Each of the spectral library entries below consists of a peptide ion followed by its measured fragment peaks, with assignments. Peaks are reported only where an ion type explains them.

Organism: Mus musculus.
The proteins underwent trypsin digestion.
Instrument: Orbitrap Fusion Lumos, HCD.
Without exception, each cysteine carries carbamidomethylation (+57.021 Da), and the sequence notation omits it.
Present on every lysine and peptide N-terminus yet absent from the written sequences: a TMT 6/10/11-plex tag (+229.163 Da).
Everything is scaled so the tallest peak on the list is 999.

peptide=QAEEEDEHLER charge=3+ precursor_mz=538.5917
[
175.119(489) <y(1)>
223.156(105) <internal HL-CO>
230.170(183) <intact tag>
249.098(247) <internal EH-H2O>
251.150(96) <internal HL>
267.109(113) <internal EH>
277.656(675) <y(4)²⁺>
304.162(472) <y(2)>
330.234(145) <a(1)>
333.172(382) <y(5)-H2O²⁺>
358.229(611) <b(1)>
401.272(166) <a(2)>
417.246(999) <y(3)>
429.266(826) <b(2)>
530.314(163) <a(3)>
554.305(724) <y(4)>
558.309(950) <b(3)>
659.356(188) <a(4)>
665.339(182) <y(5)-H2O>
683.348(385) <y(5)>
687.352(656) <b(4)>
798.374(391) <y(6)>
816.394(240) <b(5)>
913.411(172) <b(6)-H2O>
927.418(212) <y(7)>
931.420(906) <b(6)>
1032.469(139) <a(7)>
1042.455(116) <b(7)-H2O>
1056.460(149) <y(8)>
1060.463(453) <b(7)>
1256.548(130) <y(10)>
]
Posterior probability: 0.99

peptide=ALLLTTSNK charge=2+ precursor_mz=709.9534
[
230.170(999) <intact tag>
273.212(170) <a(1)>
301.207(469) <b(1)>
376.276(557) <y(1)>
386.296(115) <a(2)>
414.291(378) <b(2)>
490.319(94) <y(2)>
527.376(440) <b(3)>
640.459(219) <b(4)>
678.398(151) <y(4)>
779.446(227) <y(5)>
892.529(171) <y(6)>
]
Posterior probability: 0.99